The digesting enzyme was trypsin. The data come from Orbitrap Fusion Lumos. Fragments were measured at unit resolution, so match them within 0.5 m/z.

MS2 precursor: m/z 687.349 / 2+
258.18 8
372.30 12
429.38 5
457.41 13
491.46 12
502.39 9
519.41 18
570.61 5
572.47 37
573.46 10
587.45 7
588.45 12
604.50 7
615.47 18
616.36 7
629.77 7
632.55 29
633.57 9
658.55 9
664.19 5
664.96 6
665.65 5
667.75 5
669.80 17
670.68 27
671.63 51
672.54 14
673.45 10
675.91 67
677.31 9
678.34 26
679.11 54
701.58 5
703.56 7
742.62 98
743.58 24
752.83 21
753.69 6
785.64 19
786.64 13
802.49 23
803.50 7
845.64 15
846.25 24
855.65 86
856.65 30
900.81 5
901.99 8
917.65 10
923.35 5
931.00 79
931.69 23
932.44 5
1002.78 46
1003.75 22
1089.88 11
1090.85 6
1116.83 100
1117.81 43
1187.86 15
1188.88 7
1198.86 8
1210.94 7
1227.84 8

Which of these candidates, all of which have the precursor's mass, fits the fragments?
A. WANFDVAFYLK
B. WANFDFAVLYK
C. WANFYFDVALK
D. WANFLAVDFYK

Option: D; peptide: WANFLAVDFYK.

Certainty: 99%
Fragment matches: 1116.83 (y9), 742.62 (y6), 855.65 (y7), 671.63 (y5), 1002.78 (y8), 1117.81 (y9 isotope), 572.47 (y4), 856.65 (y7 isotope), 632.55 (b5), 743.58 (y6 isotope), 802.49 (b7), 1003.75 (y8 isotope), 785.64 (b7-NH3), 519.41 (b4), 615.47 (b5-NH3), 1187.86 (y10), 672.54 (y5 isotope), 457.41 (y3), 372.30 (b3), 491.46 (a4), 573.46 (y4 isotope), 917.65 (b8), 633.57 (b5 isotope), 502.39 (b4-NH3), 1227.84 (b10), 803.50 (b7 isotope), 703.56 (b6), 1188.88 (y10 isotope), 604.50 (a5), 616.36 (b5-NH3 isotope)